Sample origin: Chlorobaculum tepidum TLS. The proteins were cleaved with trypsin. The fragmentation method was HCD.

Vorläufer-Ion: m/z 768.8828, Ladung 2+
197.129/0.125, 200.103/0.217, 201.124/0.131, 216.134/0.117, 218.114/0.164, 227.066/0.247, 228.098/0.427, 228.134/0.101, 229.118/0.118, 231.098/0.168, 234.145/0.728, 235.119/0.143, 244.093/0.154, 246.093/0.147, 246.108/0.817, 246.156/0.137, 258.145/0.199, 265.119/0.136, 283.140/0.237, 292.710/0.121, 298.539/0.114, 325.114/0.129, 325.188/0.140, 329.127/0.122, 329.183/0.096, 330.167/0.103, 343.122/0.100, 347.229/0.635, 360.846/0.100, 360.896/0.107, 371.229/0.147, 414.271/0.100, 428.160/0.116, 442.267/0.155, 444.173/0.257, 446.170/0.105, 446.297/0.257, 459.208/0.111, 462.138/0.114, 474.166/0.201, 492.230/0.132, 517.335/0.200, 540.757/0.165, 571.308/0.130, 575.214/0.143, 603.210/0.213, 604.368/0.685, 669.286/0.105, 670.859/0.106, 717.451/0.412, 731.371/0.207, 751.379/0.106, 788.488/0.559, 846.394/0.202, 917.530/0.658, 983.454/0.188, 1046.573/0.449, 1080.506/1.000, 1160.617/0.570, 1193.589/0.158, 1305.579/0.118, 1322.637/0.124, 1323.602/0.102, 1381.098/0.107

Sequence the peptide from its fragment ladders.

From precursor m/z 768.8828 and charge 2+, the neutral mass comes to 1535.751 Da.

y ions, from the C-terminus, starting at water plus a proton (19.018):
y2 234.145: +215.127 = perhaps K + S (order unknown)
y3 347.229: +113.084 = L/I
y4 446.297: +99.068 = V
y5 517.335: +71.038 = A
y6 604.368: +87.033 = S
y7 717.451: +113.083 = L/I
y8 788.488: +71.037 = A
y9 917.530: +129.042 = E
y10 1046.573: +129.043 = E
y11 1160.617: +114.044 = N
What is left from the last y ion to MH+: 376.14 = a gap (residues unknown)

Result: (376.14 Da)NEEALSAVL(215.127 Da), incomplete where a mass is shown. Each L may be isoleucine.

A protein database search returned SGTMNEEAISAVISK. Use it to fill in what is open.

SGTM accounts for the 376.14 gap (calc. 376.142).
SK accounts for the 215.127 gap (calc. 215.127).
The whole peptide comes to 1535.750 Da, against 1535.751 measured.

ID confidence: 99%
Labelled peaks: int(IS) at 201.124; y2-H2O at 216.134; a3 at 218.114; b3-H2O at 228.098; y2 at 234.145; int(NE) at 244.093; int(MN) at 246.093; b3 at 246.108; int(SAV) at 258.145; y3 at 347.229; int(ISAV) at 371.229; int(NEEA) at 444.173; y4 at 446.297; b5-NH3 at 474.166; y5 at 517.335; b6-NH3 at 603.210; y6 at 604.368; y7 at 717.451; y8 at 788.488; y9 at 917.530; y10 at 1046.573; y11 at 1160.617
Likely co-fragmented peptide: EDGSTYTEVEIPHDLENEAR (3+), giving y2 at 246.156; y6 at 731.371; y7 at 846.394; y8 at 983.454; y9 at 1080.506; y10 at 1193.589; y11 at 1322.637